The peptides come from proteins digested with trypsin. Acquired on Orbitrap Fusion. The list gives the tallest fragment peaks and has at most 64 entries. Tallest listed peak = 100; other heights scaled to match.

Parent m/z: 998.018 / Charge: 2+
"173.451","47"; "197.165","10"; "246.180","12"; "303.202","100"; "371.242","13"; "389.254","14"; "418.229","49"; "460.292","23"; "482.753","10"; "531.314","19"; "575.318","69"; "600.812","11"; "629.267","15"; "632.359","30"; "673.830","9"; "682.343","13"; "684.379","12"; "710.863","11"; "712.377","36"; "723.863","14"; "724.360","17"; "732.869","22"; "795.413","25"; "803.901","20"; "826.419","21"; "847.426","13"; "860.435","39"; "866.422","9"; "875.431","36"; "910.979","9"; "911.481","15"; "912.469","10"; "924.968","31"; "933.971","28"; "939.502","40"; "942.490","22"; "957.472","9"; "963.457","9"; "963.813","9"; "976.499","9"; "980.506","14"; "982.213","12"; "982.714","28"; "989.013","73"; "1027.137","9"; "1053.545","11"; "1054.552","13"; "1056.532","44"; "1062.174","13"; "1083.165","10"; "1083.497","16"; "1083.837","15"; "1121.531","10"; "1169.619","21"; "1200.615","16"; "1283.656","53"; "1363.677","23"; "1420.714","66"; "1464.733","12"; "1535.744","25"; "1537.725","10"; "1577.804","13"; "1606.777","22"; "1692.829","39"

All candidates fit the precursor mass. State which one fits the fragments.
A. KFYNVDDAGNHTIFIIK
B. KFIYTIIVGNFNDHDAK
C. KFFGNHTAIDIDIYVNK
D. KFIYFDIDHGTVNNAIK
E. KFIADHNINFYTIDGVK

Candidate E.

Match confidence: confident, 99%
Labelled peaks:
246.180	y(2)+
303.202	y(3)+
418.229	y(4)+
531.314	y(5)+
632.359	y(6)+
942.490	y(8)+
1056.532	y(9)+
1169.619	y(10)+
1283.656	y(11)+
1420.714	y(12)+
710.863	y(12)++
1535.744	y(13)+
1606.777	y(14)+
803.901	y(14)++
860.435	y(15)++
933.971	y(16)++
389.254	b(3)+
460.292	b(4)+
575.318	b(5)+
712.377	b(6)+
826.419	b(7)+
939.502	b(8)+
1053.545	b(9)+
1200.615	b(10)+
600.812	b(10)++
1363.677	b(11)+
682.343	b(11)++
1464.733	b(12)+
732.869	b(12)++
1577.804	b(13)+
1692.829	b(14)+
875.431	b(15)++
924.968	b(16)++
371.242	b(3)-H2O+
673.830	b(11)-NH3++
723.863	b(12)-H2O++
724.360	b(12)-NH3++
866.422	b(15)-H2O++
684.379	a(6)+
989.013	parent-H2O++
1054.552	b(9)+ iso1